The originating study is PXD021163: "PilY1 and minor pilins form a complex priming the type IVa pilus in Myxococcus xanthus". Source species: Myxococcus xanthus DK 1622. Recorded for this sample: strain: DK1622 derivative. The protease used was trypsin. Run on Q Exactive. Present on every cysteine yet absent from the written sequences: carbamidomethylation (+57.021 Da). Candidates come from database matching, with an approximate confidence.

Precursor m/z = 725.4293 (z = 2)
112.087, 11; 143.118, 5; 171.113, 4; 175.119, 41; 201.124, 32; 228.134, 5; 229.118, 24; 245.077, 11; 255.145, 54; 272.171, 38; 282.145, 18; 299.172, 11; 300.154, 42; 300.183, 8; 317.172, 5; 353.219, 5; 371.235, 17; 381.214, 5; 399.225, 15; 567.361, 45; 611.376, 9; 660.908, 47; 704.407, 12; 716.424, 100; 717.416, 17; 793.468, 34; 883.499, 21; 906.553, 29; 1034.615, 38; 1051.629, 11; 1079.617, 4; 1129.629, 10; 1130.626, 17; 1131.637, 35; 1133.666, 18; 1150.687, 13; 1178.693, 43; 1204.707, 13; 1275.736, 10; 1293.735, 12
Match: EVAVQLSRPVVPR
Estimated probability: 0.99
Lower-ranked matches: none found
PTMs: none; Formula: C64H112N20O18; Precursor mass error: -1.6 ppm; Matched intensity: 85%; Taxon: Myxococcus xanthus; Neutral mass: 1448.844 Da
Peak labels: y1 = 175.119; y2 = 272.171; y3 = 371.235; y5 = 567.361; y9 = 1051.629; y10 = 1150.687; y11++ = 611.376; y12++ = 660.908; b2 = 229.118; b3 = 300.154; b4 = 399.225; b8 = 883.499; b10 = 1079.617; b11 = 1178.693; b12 = 1275.736; y2-NH3 = 255.145; y7-NH3 = 793.468; y8-NH3 = 906.553; y9-NH3 = 1034.615; y10-NH3 = 1133.666; y11-NH3 = 1204.707; b3-H2O = 282.145; b4-H2O = 381.214; a2 = 201.124; p-H2O++ = 716.424; VA-CO internal = 143.118; VA internal = 171.113; VQ internal = 228.134; AVQ internal = 299.172; immonium R-NH3 = 112.087